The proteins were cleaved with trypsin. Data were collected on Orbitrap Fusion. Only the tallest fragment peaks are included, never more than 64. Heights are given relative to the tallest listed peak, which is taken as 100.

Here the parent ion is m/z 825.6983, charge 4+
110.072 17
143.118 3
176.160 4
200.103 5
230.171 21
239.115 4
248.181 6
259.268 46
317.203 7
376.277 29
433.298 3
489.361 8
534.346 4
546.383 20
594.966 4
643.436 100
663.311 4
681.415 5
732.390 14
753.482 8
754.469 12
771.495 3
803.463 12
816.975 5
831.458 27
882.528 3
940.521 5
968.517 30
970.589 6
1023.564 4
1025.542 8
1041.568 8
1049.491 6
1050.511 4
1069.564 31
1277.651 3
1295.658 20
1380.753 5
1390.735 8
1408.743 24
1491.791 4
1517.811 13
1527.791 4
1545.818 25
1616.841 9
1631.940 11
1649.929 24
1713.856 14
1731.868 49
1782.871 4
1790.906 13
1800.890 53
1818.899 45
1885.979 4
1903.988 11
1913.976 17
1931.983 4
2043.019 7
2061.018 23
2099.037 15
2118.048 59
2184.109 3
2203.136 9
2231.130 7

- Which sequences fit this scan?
  [TMT6plex]-SPFGGGVHTPELHADSLEGLVAQQPGIK[TMT6plex] [high, 99%]

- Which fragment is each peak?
  643.436 → y4
2118.048 → b19
1800.890 → b16-H2O
1731.868 → b15
1818.899 → b16
1069.564 → b9
968.517 → b8
376.277 → y1
831.458 → b7
1408.743 → b12
2061.018 → b18
230.171 → tag ion
1295.658 → b11
546.383 → y3
110.072 → imm(H)
1913.976 → b17-H2O
732.390 → b6
1713.856 → b15-H2O
1790.906 → a16
803.463 → a7
754.469 → y5-NH3
1903.988 → a17
2203.136 → a20
1616.841 → b14
489.361 → y2
1041.568 → a9
1390.735 → b12-H2O
317.203 → b1
2231.130 → b20
2043.019 → b18-H2O
970.589 → y7
940.521 → a8
1380.753 → a12
200.103 → int(AQ)
663.311 → int(PELHAD)
1931.983 → b17
1527.791 → b13-H2O
239.115 → int(HT)
882.528 → y6-NH3
771.495 → y5
1277.651 → b11-H2O

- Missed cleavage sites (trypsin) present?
  Missed cleavages: none.

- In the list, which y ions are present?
  y1, y2, y3, y4, y5 and y7.

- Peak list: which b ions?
  b1, b6, b7, b8, b9, b11, b12, b14, b15, b16, b17, b18, b19 and b20.